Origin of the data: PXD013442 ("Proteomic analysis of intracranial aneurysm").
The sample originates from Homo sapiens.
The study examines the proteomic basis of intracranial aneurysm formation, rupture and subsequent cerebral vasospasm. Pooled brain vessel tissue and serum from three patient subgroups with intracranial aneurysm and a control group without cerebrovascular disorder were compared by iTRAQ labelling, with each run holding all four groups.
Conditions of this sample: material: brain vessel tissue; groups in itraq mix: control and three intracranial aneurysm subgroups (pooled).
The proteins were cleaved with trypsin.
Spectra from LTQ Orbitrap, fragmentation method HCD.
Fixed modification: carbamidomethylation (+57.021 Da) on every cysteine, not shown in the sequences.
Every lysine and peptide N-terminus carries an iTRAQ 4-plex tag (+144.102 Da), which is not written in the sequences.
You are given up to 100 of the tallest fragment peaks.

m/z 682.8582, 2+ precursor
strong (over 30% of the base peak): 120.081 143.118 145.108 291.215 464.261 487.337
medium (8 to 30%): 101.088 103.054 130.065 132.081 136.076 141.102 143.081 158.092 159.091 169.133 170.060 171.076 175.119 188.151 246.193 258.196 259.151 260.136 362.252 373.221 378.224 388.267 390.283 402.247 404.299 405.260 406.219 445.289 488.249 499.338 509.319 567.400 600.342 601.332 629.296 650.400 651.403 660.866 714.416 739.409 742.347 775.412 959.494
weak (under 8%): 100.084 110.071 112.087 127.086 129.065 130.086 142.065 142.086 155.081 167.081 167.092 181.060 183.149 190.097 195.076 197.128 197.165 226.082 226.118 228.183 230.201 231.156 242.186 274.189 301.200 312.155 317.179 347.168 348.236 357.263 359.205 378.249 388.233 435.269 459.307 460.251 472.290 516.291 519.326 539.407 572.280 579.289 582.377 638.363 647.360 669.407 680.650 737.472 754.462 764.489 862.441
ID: NFPSPVDAAFR
Confidence: high, 99%
Modified residues: only the fixed ones
Elemental formula: C60[13C]3H93N16[15N]O17
Calculated monoisotopic mass: 1363.7006 Da
Mass error: +0.9 ppm
Intensity explained: 22%
Cleavages seen: 7 of 10
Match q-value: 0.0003
From protein: Hemopexin (HPX, P02790)
Protein positions: 92-102
Protein's organism: Homo sapiens
Precursor neutral mass: 1363.702 Da
Residues the ladder does not order: P5-V6, A8-F10
Peak labels: 175.12 [y1], 464.26 [y4], 579.29 [y5], 775.41 [y7], 862.44 [y8], 959.49 [y9], 259.15 [b1], 406.22 [b2], 158.09 [y1-NH3], 231.16 [a1], 378.22 [a2], 112.09 [immonium R-NH3], 120.08 [immonium F], 145.11 [cleaved tag]